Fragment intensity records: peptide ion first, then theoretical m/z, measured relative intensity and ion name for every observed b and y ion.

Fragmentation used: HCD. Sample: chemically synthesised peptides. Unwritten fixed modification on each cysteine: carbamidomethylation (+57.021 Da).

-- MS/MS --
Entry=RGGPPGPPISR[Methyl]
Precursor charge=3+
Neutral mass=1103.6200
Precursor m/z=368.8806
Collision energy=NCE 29
m/z                    RelativeIntensity [%]  Annotation
184.6057               3.00                   b4 2+
189.1346               13.00                  y1
233.1321               2.00                   b5 2+
243.6554               11.00                  y4 2+
271.1513               41.99                  b3
276.1666               4.00                   y2
292.1818               18.99                  y5 2+
368.2041               18.01                  b4
389.2507               7.00                   y3
465.2568               6.00                   b5
486.3035               97.02                  y4
522.2783               100.00                 b6
583.3562               14.00                  y5
640.3777               13.00                  y6
737.4304               4.00                   y7

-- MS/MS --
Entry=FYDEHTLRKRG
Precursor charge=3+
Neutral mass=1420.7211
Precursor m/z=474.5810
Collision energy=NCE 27
m/z                    RelativeIntensity [%]  Annotation
311.1390               3.00                   b2
365.7378               1.00                   y6 2+
426.1660               1.00                   b3
434.2672               6.00                   y7 2+
498.7885               15.00                  y8 2+
556.3020               100.00                 y9 2+
637.8336               64.01                  y10 2+

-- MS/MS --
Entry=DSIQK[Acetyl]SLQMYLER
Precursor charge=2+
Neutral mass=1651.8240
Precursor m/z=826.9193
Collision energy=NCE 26
m/z                    RelativeIntensity [%]  Annotation
175.1190               10.00                  y1
203.0663               5.00                   b2
304.1616               13.00                  y2
316.1503               10.00                  b3
417.2456               23.00                  y3
444.2089               11.00                  b4
580.3090               25.00                  y4
605.3184               4.00                   y9 2+
614.3144               24.00                  b5
669.3477               27.00                  y10 2+
701.3464               5.00                   b6
711.3494               30.00                  y5
725.8898               9.00                   y11 2+
814.4305               4.00                   b7
839.4080               38.99                  y6
942.4891               5.00                   b8
952.4921               31.01                  y7
1039.5240              100.00                 y8
1073.5295              6.00                   b9
1209.6296              58.98                  y9
1236.5929              2.00                   b10
1337.6882              26.00                  y10

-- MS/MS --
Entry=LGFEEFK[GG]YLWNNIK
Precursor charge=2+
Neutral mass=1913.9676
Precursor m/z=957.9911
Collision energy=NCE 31
m/z                    RelativeIntensity [%]  Annotation
147.1128               15.00                  y1
171.1128               5.00                   b2
260.1969               14.00                  y2
318.1812               18.01                  b3
374.2398               22.00                  y3
447.2238               18.99                  b4
488.2827               52.00                  y4
576.2664               21.00                  b5
670.3615               6.00                   y9 2+
674.3621               79.00                  y5
723.3348               14.00                  b6
734.8828               3.00                   y10 2+
787.4461               56.01                  y6
799.4041               9.00                   y11 2+
828.3963               4.00                   b12 2+
872.9383               10.00                  y12 2+
884.9383               4.00                   b13 2+
901.4490               37.01                  y13 2+
950.5094               100.00                 y7
965.4727               25.00                  b7
1128.5360              17.00                  b8
1192.6473              46.00                  y8
1241.6201              18.99                  b9
1339.7157              35.01                  y9
1427.6995              7.00                   b10
1468.7583              20.00                  y10
1597.8009              7.00                   y11

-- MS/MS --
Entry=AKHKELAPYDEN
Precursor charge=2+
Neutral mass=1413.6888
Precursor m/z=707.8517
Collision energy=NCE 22
m/z                    RelativeIntensity [%]  Annotation
133.0608               8.00                   y1
200.1394               12.00                  b2
262.1034               12.00                  y2
337.1983               6.00                   b3
377.1303               8.00                   y3
465.2932               8.00                   b4
519.7902               4.00                   b9 2+
577.3036               40.99                  b10 2+
608.2856               41.99                  y10 2+
637.2464               91.99                  y5
641.8250               100.00                 b11 2+
707.4199               27.00                  b6
778.4570               87.99                  b7
821.3676               3.00                   y7
875.5098               4.00                   b8
950.4102               4.00                   y8
1038.5731              11.00                  b9
1078.5051              6.00                   y9
1153.6000              22.00                  b10
1215.5641              18.01                  y10
1282.6426              4.00                   b11

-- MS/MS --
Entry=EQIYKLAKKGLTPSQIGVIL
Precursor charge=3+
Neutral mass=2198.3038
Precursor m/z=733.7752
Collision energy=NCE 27
m/z                    RelativeIntensity [%]  Annotation
132.1019               10.00                  y1
245.1860               39.99                  y2
258.1085               11.00                  b2
371.1925               6.00                   b3
534.2559               2.00                   b4
662.3508               1.00                   b5
687.4112               5.00                   b12 2+
775.4349               5.00                   b6
779.4536               3.00                   b14 2+
843.4828               21.00                  b15 2+
846.4720               4.00                   b7
900.0249               13.00                  b16 2+
928.5356               62.01                  b17 2+
974.5670               2.00                   b8
978.0698               100.00                 b18 2+
1034.6119              12.00                  b19 2+
1373.8151              2.00                   b12

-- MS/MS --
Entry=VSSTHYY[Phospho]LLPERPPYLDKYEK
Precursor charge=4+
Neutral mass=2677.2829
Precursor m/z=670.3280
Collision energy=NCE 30
m/z                    RelativeIntensity [%]  Annotation
147.1128               4.00                   y1
187.1077               8.00                   b2
276.1554               4.00                   y2
439.2187               6.00                   y3
459.6733               5.00                   b7 2+
512.2682               18.99                  y12 3+
516.2153               3.00                   b8 2+
567.3137               8.00                   y4
576.8004               1.00                   y9 2+
654.8510               3.00                   y10 2+
675.3097               2.00                   b6
682.3406               3.00                   y5
719.3723               2.00                   y11 2+
723.0219               1.00                   y16 3+
767.8986               100.00                 y12 2+
768.7082               10.00                  y17 3+
795.4247               2.00                   y6
802.3907               7.00                   y18 3+
812.3820               2.00                   b13 2+
824.4407               9.00                   y13 2+
831.4014               29.00                  y19 3+
860.4121               87.01                  y20 3+
880.9827               4.00                   y14 2+
918.3394               11.00                  b7
942.4400               2.00                   b15 2+
1002.4976              4.00                   y15 2+
1031.4233              22.00                  b8
1056.4955              1.00                   b17 2+
1084.0292              5.00                   y16 2+
1144.5074              5.00                   b9
1152.5935              4.00                   y9

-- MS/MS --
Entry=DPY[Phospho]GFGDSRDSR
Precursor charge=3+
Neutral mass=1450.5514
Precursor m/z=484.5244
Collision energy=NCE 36
m/z                    RelativeIntensity [%]  Annotation
175.1190               12.00                  y1
213.0870               3.00                   b2
262.1510               47.00                  y2
310.6592               100.00                 y5 2+
368.1726               3.00                   y6 2+
377.1779               5.00                   y3
396.6834               14.00                  y7 2+
470.2176               6.00                   y8 2+
498.7283               26.00                  y9 2+
513.1381               2.00                   b4
538.1977               3.00                   b9 2+
620.2432               13.00                  y10 2+
717.2280               10.00                  b6

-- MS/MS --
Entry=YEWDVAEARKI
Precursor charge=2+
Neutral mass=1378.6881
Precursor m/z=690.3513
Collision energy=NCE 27
m/z                    RelativeIntensity [%]  Annotation
260.1969               5.00                   y2
293.1132               56.98                  b2
393.7452               6.00                   y7 2+
416.2980               5.00                   y3
451.2587               3.00                   y8 2+
479.1925               9.00                   b3
487.3351               22.00                  y4
544.2984               100.00                 y9 2+
594.2195               31.01                  b4
608.8196               20.00                  y10 2+
616.3777               28.00                  y5
624.8040               4.00                   b10 2+
687.4148               93.99                  y6
693.2878               12.00                  b5
764.3250               4.00                   b6
786.4832               48.00                  y7
893.3676               3.00                   b7
901.5101               58.01                  y8
1087.5895              62.99                  y9
1120.5059              5.00                   b9
1216.6321              4.00                   y10

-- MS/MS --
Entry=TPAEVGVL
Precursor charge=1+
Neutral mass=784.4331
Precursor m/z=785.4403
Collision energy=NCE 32
m/z                    RelativeIntensity [%]  Annotation
199.1077               17.00                  b2
231.1703               3.00                   y2
270.1448               34.01                  b3
288.1918               2.00                   y3
387.2602               3.00                   y4
399.1874               100.00                 b4
498.2558               36.01                  b5
555.2773               37.99                  b6
654.3457               21.00                  b7
684.3926               5.00                   y7

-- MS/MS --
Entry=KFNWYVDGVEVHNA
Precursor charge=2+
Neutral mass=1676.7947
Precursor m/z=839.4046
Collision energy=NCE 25
m/z                    RelativeIntensity [%]  Annotation
204.0979               12.00                  y2
276.1707               17.00                  b2
341.1568               100.00                 y3
390.2136               13.00                  b3
440.2252               30.00                  y4
569.2678               22.00                  y5
576.2929               15.00                  b4
619.7957               5.00                   b10 2+
668.3362               3.00                   y6
701.8229               2.00                   y12 2+
725.3577               42.99                  y7
737.8593               91.02                  b12 2+
739.3562               18.01                  b5
775.3572               6.00                   y13 2+
794.8808               99.02                  b13 2+
838.4246               23.00                  b6
840.3846               39.99                  y8
939.4531               34.01                  y9
953.4516               34.01                  b7
1010.4730              3.00                   b8
1102.5164              33.01                  y10
1109.5415              15.00                  b9
1238.5841              22.00                  b10
1288.5957              11.00                  y11
1337.6525              34.01                  b11
1402.6385              9.00                   y12
1474.7114              2.00                   b12
1549.7070              3.00                   y13

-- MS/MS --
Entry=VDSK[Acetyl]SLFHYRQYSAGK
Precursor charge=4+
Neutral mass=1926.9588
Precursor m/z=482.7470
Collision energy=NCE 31
m/z                    RelativeIntensity [%]  Annotation
147.1128               6.00                   y1
204.1343               9.00                   y2
215.1026               11.00                  b2
275.1714               5.00                   y3
327.1663               3.00                   y6 2+
362.2034               5.00                   y4
370.5211               2.00                   y9 3+
405.2169               2.00                   y7 2+
486.2492               2.00                   y12 3+
486.7485               8.00                   y8 2+
525.2667               2.00                   y5
542.9511               13.00                  y13 3+
555.2780               26.00                  y9 2+
571.9617               12.00                  y14 3+
575.6179               3.00                   b14 3+
610.3041               11.00                  y15 3+
628.8122               32.01                  y10 2+
653.3253               2.00                   y6
685.3542               22.00                  y11 2+
728.8702               100.00                 y12 2+
809.4265               3.00                   y7
813.9230               18.99                  y13 2+
819.4247               1.00                   b7
857.4390               2.00                   y14 2+
862.9232               4.00                   b14 2+
972.4897               6.00                   y8
1109.5487              4.00                   y9
1256.6171              2.00                   y10

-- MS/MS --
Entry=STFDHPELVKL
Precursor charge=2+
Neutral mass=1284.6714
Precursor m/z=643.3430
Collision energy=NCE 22
m/z                    RelativeIntensity [%]  Annotation
132.1019               2.00                   y1
189.0870               6.00                   b2
260.1969               40.99                  y2
359.2653               7.00                   y3
418.2554               4.00                   y7 2+
451.1823               8.00                   b4
472.3493               4.00                   y4
475.7689               5.00                   y8 2+
549.3031               20.00                  y9 2+
577.7957               15.00                  b10 2+
588.2413               21.00                  b5
698.4447               23.00                  y6
814.3366               5.00                   b7
835.5036               10.00                  y7
927.4207               14.00                  b8
950.5306               5.00                   y8
1026.4891              100.00                 b9
1097.5990              7.00                   y9
1154.5841              2.00                   b10

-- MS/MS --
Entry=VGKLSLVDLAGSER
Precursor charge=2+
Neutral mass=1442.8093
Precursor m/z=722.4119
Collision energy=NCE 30
m/z                    RelativeIntensity [%]  Annotation
175.1190               8.00                   y1
285.1921               23.00                  b3
398.2762               46.00                  b4
448.2150               12.00                  y4
485.3082               15.00                  b5
519.2521               13.00                  y5
598.3923               17.00                  b6
632.3362               28.00                  y6
644.3670               23.00                  y12 2+
672.8777               17.00                  y13 2+
697.4607               9.00                   b7
747.3632               41.99                  y7
812.4876               5.00                   b8
846.4316               52.98                  y8
925.5717               1.00                   b9
959.5156               31.01                  y9
996.6088               3.00                   b10
1046.5476              100.00                 y10
1159.6317              50.00                  y11